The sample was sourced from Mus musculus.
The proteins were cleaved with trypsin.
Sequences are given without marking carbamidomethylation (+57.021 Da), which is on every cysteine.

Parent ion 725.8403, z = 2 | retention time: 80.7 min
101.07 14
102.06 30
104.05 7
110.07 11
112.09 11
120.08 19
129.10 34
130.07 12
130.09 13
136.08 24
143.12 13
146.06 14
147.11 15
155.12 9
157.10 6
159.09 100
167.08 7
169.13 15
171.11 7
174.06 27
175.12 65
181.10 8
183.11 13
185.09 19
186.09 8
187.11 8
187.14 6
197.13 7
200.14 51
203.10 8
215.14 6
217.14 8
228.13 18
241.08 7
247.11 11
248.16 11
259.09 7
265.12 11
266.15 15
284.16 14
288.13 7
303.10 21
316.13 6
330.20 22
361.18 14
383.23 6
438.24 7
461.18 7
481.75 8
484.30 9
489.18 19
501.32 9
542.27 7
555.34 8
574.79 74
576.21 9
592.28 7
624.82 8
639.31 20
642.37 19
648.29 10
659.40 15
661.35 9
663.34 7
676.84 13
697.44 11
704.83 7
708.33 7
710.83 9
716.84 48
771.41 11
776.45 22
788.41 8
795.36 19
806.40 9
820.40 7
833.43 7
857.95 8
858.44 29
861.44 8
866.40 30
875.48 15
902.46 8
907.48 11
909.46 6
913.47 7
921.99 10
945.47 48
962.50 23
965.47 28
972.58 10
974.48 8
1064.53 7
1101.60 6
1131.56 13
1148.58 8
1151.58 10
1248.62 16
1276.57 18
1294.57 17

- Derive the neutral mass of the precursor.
  1449.666 Da. Working: subtract the proton mass 1.00728 from the m/z, then multiply by 2.

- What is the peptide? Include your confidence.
  [+42.0106]-MEWSSESAAVRR [0.99]

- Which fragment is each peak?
  159.09 -> imm. W; 574.79 -> y10^2; 175.12 -> y1; 716.84 -> precursor-H2O^2; 945.47 -> y9-NH3; 102.06 -> imm. E; 858.44 -> y8-NH3; 174.06 -> b1; 962.50 -> y9; 330.20 -> y6^2; 303.10 -> b2; 639.31 -> y11^2; 642.37 -> y6-NH3; 489.18 -> b3; 1276.57 -> b11; 875.48 -> y8; 659.40 -> y6; 146.06 -> a1; 1131.56 -> y10-NH3; 143.12 -> int. AV-CO; 771.41 -> y7-NH3; 112.09 -> imm. R-NH3; 576.21 -> b4; 484.30 -> y4-NH3; 555.34 -> y5-NH3; 1148.58 -> y10; 481.75 -> y9^2; 288.13 -> int. EW-CO; 171.11 -> int. AV; 104.05 -> imm. M; 461.18 -> a3; 438.24 -> y8^2; 316.13 -> int. EW
Probably co-isolated: TTPSVVAFTADGER (2+), giving 203.10 -> b2; 361.18 -> y3; 648.29 -> y6; 795.36 -> y7; 866.40 -> y8; 965.47 -> y9; 1064.53 -> y10; 1248.62 -> y12